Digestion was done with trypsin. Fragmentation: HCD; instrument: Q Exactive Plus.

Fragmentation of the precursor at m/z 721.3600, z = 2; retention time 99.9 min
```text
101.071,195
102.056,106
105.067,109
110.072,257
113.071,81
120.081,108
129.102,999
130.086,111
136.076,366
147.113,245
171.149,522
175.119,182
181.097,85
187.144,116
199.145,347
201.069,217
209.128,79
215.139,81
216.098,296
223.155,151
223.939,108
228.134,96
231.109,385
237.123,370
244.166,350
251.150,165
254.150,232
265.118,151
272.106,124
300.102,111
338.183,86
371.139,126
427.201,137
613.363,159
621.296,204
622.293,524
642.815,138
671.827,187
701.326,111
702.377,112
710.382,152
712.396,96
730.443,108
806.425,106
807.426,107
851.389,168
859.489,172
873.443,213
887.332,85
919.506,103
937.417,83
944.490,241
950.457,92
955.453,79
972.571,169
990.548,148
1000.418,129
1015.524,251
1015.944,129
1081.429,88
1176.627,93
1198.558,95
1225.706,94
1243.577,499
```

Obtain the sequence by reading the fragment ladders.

The precursor sits at m/z 721.3600 with charge 2+, so the neutral mass is 1440.705 Da.

y ladder from the C-terminus, baseline water + proton = 19.018:
y1 147.113: +128.095 = K
y2 244.166: +97.053 = P
y(n) 710.382: +466.216 = residues not identified by this step
y(n) 873.443: +163.061 = Y
y(n) 944.490: +71.047 = A
y(n) 1015.524: +71.034 = A
y(n) 1243.577: +228.053 = C(+125.05)
The whole peptide (MH+) lies 198.14 above the last y ion, matching a mass that would fit V + V

Series: b; read from: N-terminus; start: a proton (1.007):
b2 199.145: +198.138 = a mass that would fit V + V
b3 427.201: +228.056 = C(+125.05)
b(n) 1198.558: +771.357 = residues not identified by this step
Final b -> MH+ less water: 225.14 = a mass that would fit K + P

Partial sequence: [198.138]C(+125.05)AAY[466.216]PK.

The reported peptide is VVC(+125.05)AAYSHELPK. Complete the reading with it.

- VV: calculated 198.137, observed 198.138
- SHEL: calculated 466.218, observed 466.216
Its calculated mass is 1440.707 Da, and the precursor gives 1440.705.

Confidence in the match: 99%
Labelled peaks: 147.11 (y1 +K); 244.17 (y2 +P); 710.38 (y6); 873.44 (y7 +Y); 944.49 (y8 +A); 1015.52 (y9 +A); 1243.58 (y10 +C(+125.05)); 622.29 (y10 2+); 671.83 (y11 2+ +V); 199.15 (b2 +VV); 427.20 (b3 +C(+125.05)); 1198.56 (b10); 129.10 (y1-H2O); 130.09 (y1-NH3); 171.15 (a2); 371.14 (internal C(+125.05)AA); 102.06 (imm E); 110.07 (imm H); 136.08 (imm Y)